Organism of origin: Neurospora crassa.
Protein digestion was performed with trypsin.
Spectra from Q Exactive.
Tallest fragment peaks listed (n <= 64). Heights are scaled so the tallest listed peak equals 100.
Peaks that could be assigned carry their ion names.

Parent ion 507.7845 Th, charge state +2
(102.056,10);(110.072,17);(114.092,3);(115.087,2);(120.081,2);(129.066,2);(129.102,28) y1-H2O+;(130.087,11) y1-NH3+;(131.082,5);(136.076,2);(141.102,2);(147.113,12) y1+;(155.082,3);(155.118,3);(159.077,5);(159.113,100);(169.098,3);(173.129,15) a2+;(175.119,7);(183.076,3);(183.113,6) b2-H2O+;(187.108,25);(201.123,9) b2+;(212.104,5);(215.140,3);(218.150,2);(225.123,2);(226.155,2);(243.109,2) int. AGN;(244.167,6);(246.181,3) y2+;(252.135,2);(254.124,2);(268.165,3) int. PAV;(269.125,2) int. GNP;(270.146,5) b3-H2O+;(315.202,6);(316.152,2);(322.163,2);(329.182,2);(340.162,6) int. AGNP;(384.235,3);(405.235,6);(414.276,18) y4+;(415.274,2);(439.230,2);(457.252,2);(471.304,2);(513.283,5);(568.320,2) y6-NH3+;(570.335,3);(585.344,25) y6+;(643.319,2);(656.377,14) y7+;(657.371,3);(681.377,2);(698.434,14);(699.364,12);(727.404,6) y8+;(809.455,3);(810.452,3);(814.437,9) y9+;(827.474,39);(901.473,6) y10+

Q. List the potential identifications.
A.
#1 LSSAAGNPAVK - confident, 99%

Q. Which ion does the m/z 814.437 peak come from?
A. For m/z 814.437, the assignment is y9+: the last 9 residues (SAAGNPAVK), charge 1+.